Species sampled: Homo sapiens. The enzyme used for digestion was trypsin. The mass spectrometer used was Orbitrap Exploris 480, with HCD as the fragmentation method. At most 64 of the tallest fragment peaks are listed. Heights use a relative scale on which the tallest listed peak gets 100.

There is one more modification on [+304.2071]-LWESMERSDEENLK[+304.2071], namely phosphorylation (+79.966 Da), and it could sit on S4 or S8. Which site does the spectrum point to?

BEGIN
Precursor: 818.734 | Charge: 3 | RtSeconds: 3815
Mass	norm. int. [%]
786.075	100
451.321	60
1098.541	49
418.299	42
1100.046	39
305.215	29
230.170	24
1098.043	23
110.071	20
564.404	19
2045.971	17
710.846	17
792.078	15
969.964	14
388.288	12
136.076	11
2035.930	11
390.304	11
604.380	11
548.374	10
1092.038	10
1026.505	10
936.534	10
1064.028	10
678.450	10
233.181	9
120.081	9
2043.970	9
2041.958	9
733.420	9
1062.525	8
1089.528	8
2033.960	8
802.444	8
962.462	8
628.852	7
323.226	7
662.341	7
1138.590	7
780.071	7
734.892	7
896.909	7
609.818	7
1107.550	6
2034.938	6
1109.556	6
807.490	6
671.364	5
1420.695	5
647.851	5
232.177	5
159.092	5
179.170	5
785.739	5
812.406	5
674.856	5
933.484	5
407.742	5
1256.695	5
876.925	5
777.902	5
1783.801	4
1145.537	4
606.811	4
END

It is S4, and not S8, that fits y8++ at 647.851 and y7 at 1138.590. So it is S4: [+304.2071]-LWES[+79.9663]MERSDEENLK[+304.2071].

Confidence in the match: 99%
Peak identities: 451.321 [y1], 564.404 [y2], 678.450 [y3], 807.490 [y4], 936.534 [y5], 1138.590 [y7], 647.851 [y8++], 418.299 [b1], 604.380 [b2], 733.420 [b3], 812.406 [y11-H3PO4++], 876.925 [y12-H3PO4++], 969.964 [y13-H3PO4++], 802.444 [b4-H3PO4], 933.484 [b5-H3PO4], 1062.525 [b6-H3PO4], 609.818 [b7-H3PO4++], 1420.695 [b9-H3PO4], 710.846 [b9-H3PO4++], 896.909 [b12-H3PO4++], 390.304 [a1], 786.075 [prec-H3PO4+++], 159.092 [immonium W], 305.215 [intact tag]